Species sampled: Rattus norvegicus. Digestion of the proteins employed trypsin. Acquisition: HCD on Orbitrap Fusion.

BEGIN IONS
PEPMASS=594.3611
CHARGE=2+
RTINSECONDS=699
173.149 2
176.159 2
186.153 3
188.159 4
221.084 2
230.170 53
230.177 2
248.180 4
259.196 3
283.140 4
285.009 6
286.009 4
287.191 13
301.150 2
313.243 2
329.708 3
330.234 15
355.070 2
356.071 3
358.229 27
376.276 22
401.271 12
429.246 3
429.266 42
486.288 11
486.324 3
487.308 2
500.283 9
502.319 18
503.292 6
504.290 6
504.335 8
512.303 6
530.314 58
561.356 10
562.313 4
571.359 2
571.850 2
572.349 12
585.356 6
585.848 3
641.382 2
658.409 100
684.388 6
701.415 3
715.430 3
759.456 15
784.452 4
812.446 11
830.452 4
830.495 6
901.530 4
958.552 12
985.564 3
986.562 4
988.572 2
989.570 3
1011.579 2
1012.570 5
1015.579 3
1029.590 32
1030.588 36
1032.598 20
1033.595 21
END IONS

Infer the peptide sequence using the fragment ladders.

From precursor m/z 594.3611 and charge 2+, the neutral mass comes to 1186.708 Da.

In the y series, reading runs from the C-terminus and begins at water plus a proton (19.018):
y1 376.276: +357.258 = K(+229.16)
y2 504.335: +128.059 = Q
y3 561.356: +57.021 = G
y4 658.409: +97.053 = P
y5 759.456: +101.047 = T
y6 830.495: +71.039 = A
y7 901.530: +71.035 = A
Difference between MH+ and the last y ion: 286.18 = G with the terminal +229.16

b series, N-terminal end first, starting from the mass of a proton (1.007):
b1 287.191: +286.184 = G with the terminal +229.16
b2 358.229: +71.038 = A
b3 429.266: +71.037 = A
b4 530.314: +101.048 = T
b6 684.388: +154.074 = possibly G + P (order not shown)
b7 812.446: +128.058 = Q
From the end of the b ladder to the whole peptide (MH+, less water): 357.26 = K(+229.16)

The matched peptide is [TMT6plex]-GAATPGQK[TMT6plex], calculated mass 1186.708 Da.

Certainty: 0.99
Matched peaks: y(1) = 376.276, y(2) = 504.335, y(3) = 561.356, y(4) = 658.409, y(4)++ = 329.708, y(5) = 759.456, y(6) = 830.495, y(7) = 901.530, b(1) = 287.191, b(2) = 358.229, b(3) = 429.266, b(4) = 530.314, b(6) = 684.388, b(7) = 812.446, y(2)-H2O = 486.324, y(2)-NH3 = 487.308, y(4)-NH3 = 641.382, b(4)-H2O = 512.303, a(1) = 259.196, a(2) = 330.234, a(3) = 401.271, a(4) = 502.319, a(7) = 784.452, precursor-H2O++ = 585.356, precursor-NH3++ = 585.848, internal PGQ = 283.140, cleaved tag = 230.170